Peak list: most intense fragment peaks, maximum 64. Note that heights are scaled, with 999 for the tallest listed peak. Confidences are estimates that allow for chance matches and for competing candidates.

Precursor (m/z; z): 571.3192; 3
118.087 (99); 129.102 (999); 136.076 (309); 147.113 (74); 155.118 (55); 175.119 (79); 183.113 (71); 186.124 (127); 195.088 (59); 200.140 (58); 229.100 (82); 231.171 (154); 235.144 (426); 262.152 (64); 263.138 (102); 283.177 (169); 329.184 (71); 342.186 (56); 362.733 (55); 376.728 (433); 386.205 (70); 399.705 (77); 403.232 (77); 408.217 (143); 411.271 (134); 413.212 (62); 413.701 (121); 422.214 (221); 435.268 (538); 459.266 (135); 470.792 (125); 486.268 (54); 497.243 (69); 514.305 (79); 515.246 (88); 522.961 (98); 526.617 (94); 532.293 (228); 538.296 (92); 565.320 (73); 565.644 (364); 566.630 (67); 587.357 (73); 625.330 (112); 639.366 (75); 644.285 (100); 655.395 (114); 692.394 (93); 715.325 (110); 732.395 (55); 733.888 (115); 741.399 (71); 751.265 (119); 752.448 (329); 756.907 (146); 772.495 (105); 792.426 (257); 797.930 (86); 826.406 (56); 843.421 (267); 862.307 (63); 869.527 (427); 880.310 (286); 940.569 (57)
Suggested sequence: AEGKEEAPGKKPMLVK (fairly confident, 90%)
PTMs: none | Chemical formula: C75H130N20O23S | Calculated mass: 1710.9338 Da | Precursor mass error: +1.1 ppm | Bonds covered: 7 of 15 | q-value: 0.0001 | Protein: 60S ribosomal protein L7a (NEMVEDRAFT_v1g236492, A7RN14) | Residues: 122-137 | Precursor neutral mass: 1710.936 Da | Stretches of unproven order: A1-K4, P8-K11, P12-L14
Fragment assignments: 129.102 y1-H2O+, 147.113 y1+, 386.205 b4+, 515.246 b5+, 565.320 precursor-H2O+++, 565.644 precursor-NH3+++, 587.357 y5+, 644.285 b6+, 715.325 b7+, 733.888 b14++

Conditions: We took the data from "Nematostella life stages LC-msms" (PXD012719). The sample was taken from Nematostella vectensis. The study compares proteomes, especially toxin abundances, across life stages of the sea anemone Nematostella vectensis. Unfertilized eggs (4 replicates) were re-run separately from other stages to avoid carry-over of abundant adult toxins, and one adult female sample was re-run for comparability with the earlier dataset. Proteins were cut into peptides with trypsin. The measurements used Q Exactive as the mass spectrometer and HCD for fragmentation.